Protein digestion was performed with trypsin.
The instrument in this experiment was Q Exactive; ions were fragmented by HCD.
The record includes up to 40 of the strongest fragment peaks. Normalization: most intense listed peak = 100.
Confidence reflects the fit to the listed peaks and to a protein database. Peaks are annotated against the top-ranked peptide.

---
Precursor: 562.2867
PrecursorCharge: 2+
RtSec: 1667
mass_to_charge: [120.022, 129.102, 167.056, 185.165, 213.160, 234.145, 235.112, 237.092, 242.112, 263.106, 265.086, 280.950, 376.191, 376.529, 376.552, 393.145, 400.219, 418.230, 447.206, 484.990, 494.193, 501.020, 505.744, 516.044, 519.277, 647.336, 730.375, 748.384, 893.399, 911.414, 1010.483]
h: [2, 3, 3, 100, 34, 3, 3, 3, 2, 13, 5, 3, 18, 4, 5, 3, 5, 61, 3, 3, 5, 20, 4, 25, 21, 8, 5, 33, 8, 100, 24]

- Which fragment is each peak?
  234.145 -> y_2; 418.230 -> y_4; 519.277 -> y_5; 647.336 -> y_6; 748.384 -> y_7; 911.414 -> y_8; 1010.483 -> y_9; 505.744 -> y_9(2+); 213.160 -> b_2; 376.191 -> b_3; 129.102 -> y_1-H2O; 400.219 -> y_4-H2O; 730.375 -> y_7-H2O; 893.399 -> y_8-H2O; 447.206 -> y_8-H2O(2+); 185.165 -> a_2; 235.112 -> internal VM(diox)-CO; 237.092 -> internal M(diox)T-CO; 263.106 -> internal VM(diox); 265.086 -> internal M(diox)T; 393.145 -> internal M(diox)TQ; 494.193 -> internal M(diox)TQT

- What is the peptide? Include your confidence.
  IVM(diox)TQTPSSK
How sure: high
Alternatives: none in contention

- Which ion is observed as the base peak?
  That's a_2 at m/z 185.165, in other words the first 2 residues (IV), charge 1+, minus CO.

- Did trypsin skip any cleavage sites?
  No site was missed.

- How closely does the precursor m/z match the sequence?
  The m/z should be 562.2868 in theory, so the error is -0.2 ppm.

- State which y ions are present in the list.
  y2, y4, y5, y6, y7, y8 and y9.